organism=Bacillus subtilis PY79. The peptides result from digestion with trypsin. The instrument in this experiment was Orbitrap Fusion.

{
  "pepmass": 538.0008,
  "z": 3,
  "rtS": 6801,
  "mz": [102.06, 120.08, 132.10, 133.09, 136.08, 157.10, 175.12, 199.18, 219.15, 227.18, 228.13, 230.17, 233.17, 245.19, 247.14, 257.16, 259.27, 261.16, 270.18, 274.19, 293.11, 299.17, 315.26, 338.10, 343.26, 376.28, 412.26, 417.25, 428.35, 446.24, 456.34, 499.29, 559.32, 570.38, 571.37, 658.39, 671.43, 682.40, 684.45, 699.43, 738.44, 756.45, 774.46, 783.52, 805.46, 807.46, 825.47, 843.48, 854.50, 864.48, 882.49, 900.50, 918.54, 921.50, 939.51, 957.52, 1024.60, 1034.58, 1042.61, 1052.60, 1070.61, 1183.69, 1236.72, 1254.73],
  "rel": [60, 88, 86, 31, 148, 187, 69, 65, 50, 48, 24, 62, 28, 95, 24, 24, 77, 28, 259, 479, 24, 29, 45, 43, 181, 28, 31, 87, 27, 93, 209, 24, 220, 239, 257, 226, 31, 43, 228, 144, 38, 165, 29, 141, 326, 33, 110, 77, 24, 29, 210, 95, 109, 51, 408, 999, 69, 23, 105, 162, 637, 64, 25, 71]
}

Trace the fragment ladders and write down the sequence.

Precursor record: m/z 538.0008 | charge 3+ | neutral mass 1610.981 Da.

Reading from the C-terminal end, the y series starts at water plus a proton (19.018):
y1 132.10: +113.08 = L/I
y2 245.19: +113.09 = L/I
y? 1042.61: +797.42 = a stretch of undetermined residues
Last y -> MH+ (whole peptide): 569.38 = a stretch of undetermined residues

Start at 1.007 (a proton) and follow the b series from the N-terminus:
b1 343.26: +342.25 = L/I with the terminal +229.16
b2 456.34: +113.08 = L/I
b3 570.38: +114.04 = N
b4 699.43: +129.05 = E
b5 756.45: +57.02 = G
b6 843.48: +87.03 = S
b7 900.50: +57.02 = G
b8 957.52: +57.02 = G
b9 1070.61: +113.09 = L/I
b10 1183.69: +113.08 = L/I
b11 1254.73: +71.04 = A
Remaining mass between the last b ion and MH+ - H2O: 339.25 = a stretch of undetermined residues

Across the two ladders, b 1254.73 to the complement of y 245.19: 113.08 = L/I

The matching peptide is (tmt)-IINEGSGGLIAIIL; 1610.981 Da is its calculated mass. The masses do not tell L from I, so that choice is not read from the ladders.

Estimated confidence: firm, 99%
Fragment assignments:
y1	132.10
y2	245.19
y11	1042.61
b1	343.26
b2	456.34
b3	570.38
b4	699.43
b5	756.45
b6	843.48
b7	900.50
b8	957.52
b9	1070.61
b10	1183.69
b11	1254.73
y2-H2O	227.18
y11-H2O	1024.60
b4-NH3	682.40
b5-H2O	738.44
b6-H2O	825.47
b7-H2O	882.49
b8-H2O	939.51
b9-H2O	1052.60
b11-H2O	1236.72
a1	315.26
a2	428.35
a4	671.43
int IN	228.13
immonium E	102.06
intact tag	230.17